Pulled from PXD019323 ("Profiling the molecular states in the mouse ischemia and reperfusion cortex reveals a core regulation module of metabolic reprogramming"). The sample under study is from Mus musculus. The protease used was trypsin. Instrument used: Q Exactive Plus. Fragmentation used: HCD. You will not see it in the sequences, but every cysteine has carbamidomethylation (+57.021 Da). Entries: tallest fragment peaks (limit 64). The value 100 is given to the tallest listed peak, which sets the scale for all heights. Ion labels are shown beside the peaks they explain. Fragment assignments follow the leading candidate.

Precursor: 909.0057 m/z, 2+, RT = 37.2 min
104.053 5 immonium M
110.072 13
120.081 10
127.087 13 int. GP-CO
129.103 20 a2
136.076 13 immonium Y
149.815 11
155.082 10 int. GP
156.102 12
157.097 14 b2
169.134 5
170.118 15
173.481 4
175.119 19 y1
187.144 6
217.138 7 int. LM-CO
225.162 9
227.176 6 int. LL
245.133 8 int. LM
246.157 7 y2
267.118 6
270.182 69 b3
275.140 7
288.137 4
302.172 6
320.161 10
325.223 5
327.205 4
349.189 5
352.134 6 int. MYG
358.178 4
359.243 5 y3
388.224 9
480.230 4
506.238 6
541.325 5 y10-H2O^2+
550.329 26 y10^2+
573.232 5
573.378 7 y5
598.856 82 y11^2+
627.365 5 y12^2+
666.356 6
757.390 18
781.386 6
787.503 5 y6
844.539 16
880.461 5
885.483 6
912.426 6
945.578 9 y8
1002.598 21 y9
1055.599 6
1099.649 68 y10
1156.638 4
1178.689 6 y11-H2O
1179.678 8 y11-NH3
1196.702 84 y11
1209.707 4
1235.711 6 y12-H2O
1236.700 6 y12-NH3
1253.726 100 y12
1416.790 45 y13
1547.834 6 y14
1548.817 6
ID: GVLMYGPPGTGK[hydroxyisobutyryl]TLLAR
Conf.: 90%
Could also be: none
PTMs: hydroxyisobutyrylation on K12
Formula: C82H137N21O23S
Precursor error: +2.8 ppm
Intensity explained: 74%
From protein: 26S proteasome regulatory subunit 6A (Psmc3, O88685)
Position in protein: 225-241
Taxon: Mus musculus